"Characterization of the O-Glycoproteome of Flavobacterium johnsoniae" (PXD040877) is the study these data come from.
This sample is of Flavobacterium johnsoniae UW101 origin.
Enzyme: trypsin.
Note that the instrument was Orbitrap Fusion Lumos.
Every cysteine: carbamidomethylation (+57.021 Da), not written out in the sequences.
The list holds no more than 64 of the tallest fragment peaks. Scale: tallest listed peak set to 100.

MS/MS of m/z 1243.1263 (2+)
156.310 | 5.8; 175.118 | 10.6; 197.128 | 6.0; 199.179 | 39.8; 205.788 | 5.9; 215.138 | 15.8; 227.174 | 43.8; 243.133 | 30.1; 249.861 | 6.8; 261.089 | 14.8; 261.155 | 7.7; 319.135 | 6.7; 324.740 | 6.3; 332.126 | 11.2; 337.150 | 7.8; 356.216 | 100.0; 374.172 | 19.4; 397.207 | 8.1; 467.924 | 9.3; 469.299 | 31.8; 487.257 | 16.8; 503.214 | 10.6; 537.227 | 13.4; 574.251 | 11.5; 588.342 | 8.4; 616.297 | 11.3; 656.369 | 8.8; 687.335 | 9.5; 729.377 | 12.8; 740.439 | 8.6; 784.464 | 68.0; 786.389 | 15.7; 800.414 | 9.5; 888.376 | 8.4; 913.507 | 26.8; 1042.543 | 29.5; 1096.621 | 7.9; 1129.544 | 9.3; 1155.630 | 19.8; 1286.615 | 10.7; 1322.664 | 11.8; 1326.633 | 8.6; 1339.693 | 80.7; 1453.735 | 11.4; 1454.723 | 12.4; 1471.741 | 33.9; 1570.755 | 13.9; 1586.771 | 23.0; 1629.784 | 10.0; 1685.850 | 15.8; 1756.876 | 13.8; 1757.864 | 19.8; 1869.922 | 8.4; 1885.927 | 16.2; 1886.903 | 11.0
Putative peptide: IIELMEAVDNW(+15.99)IEEPVRDVAK
Confidence: very high
PTMs: oxidation on W11
Molecular formula: C110H177N27O36S
Calculated monoisotopic mass: 2484.2570 Da
Intensity explained: 74%
From protein: Elongation factor Tu (tuf, A5FIJ9)
Residues: 189-209
Measured neutral mass: 2484.238 Da
Stretches of unproven order: N10-W11, P15-V16, R17-K21
Peaks accounted for:
int(PV): 197.128
a2: 199.179
int(IE-CO): 215.138
b2: 227.174
int(IE): 243.133
int(ME): 261.089
int(MEA): 332.126
b3: 356.216
int(ELM): 374.172
b4: 469.299
int(IELM): 487.257
int(ELME): 503.214
int(W(+15.99)IEE): 574.251
y5: 588.342
b6: 729.377
y7: 784.464
b7: 800.414
y8: 913.507
y9: 1042.543
y10: 1155.630
y11-H2O: 1339.693
y12-H2O: 1453.735
y12-NH3: 1454.723
y12: 1471.741
y13: 1586.771
y14: 1685.850
y15: 1756.876
y16: 1885.927